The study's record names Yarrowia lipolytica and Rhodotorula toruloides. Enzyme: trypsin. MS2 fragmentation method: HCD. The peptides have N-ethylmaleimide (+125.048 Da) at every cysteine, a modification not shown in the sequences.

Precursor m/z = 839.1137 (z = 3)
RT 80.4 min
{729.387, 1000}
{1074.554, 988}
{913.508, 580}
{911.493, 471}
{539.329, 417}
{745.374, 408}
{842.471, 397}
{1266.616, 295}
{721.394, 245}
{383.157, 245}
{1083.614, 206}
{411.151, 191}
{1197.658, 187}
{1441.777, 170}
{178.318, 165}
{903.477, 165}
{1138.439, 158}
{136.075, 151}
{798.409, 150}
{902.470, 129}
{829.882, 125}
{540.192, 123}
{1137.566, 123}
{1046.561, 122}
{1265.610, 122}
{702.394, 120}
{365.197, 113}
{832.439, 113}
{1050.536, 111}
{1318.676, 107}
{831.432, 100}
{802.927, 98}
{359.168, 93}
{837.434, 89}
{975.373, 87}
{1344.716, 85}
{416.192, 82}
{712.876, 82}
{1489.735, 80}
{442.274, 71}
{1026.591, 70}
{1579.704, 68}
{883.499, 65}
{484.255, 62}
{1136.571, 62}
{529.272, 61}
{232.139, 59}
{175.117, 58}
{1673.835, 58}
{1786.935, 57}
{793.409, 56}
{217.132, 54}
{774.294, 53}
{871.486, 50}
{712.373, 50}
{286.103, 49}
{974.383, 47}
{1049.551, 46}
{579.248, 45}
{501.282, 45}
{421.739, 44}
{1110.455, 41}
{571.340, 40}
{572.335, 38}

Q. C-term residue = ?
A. R (arginine).

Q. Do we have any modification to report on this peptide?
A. No, nothing to report.

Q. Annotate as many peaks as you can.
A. 175.117: y1 | 729.387: y6 | 365.197: y6²⁺ | 842.471: y7 | 421.739: y7²⁺ | 913.508: y8 | 1026.591: y9 | 1083.614: y10 | 1197.658: y11 | 1344.716: y12 | 1441.777: y13 | 721.394: y13²⁺ | 802.927: y14²⁺ | 798.409: b7 | 911.493: b8 | 1074.554: b9 | 1318.676: b11 | 1489.735: b13 | 745.374: b13²⁺ | 837.434: b15²⁺ | 1786.935: b16 | 712.876: y13-NH3²⁺ | 529.272: b9-NH3²⁺ | 793.409: b14-NH3²⁺ | 883.499: a8 | 1046.561: a9 | 359.168: int PFN | 416.192: int PFNG | 136.075: Imm-Y

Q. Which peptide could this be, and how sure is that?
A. {"RIVNEEGIYPFNGLALPQESLR": "99%"}

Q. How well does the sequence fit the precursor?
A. -1.5 ppm, based on a calculated m/z of 839.1150.

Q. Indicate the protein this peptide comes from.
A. BY PROTMAP: gi|472585814|gb|EMS23356.1| glycosyltransferase family 2 protein [Rhodosporidium toruloides NP11] gi|647395792|emb|CDR37496.1| RHTO0S02e15588g1_1 [Rhodosporidium toruloides] (FGENESH: predicted gene_5.19, A0A0K3CCH1, Rhodotorula toruloides), residues 306 to 327.

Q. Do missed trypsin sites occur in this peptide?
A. The enzyme failed to cut after R1, giving a count of 1.